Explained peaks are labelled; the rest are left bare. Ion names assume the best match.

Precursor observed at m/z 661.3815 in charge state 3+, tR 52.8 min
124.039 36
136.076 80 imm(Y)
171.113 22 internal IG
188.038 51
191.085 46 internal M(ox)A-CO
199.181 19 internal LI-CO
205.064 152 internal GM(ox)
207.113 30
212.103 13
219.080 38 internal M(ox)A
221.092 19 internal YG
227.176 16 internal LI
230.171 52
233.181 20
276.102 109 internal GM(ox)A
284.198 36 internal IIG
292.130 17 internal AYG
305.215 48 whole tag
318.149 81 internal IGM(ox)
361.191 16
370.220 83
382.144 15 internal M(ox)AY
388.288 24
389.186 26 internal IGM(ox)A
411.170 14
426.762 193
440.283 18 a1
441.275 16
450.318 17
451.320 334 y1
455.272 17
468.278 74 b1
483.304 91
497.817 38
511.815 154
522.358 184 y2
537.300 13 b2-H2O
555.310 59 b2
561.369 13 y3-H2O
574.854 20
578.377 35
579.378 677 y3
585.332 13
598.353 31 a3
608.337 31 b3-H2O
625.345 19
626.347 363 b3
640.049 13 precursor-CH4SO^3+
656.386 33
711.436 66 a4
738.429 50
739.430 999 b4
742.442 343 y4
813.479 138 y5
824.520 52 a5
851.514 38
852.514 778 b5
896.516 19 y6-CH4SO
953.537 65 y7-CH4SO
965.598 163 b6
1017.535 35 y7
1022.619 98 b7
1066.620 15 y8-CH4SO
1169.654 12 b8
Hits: {"(tmtpro)-YSALIIGM(ox)AYGAK(tmtpro)": 0.99}
Precursor error: +1.2 ppm | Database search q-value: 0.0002 | Protein match: ATP synthase F(0) complex subunit e, mitochondrial (Atp5me, Q06185) | Protein positions: 16-28 | Protein's organism: Mus musculus | Precursor neutral mass: 1981.123 Da | Residues whose order the peaks leave open: none

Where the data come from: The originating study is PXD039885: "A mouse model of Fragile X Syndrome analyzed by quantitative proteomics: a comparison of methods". The sample comes from Mus musculus. Recorded for this sample: material: cerebellum; tmt mix: wild type and Fmr1 knockout. Proteolytic enzyme: trypsin. Instrument = Orbitrap Eclipse; fragmentation = HCD.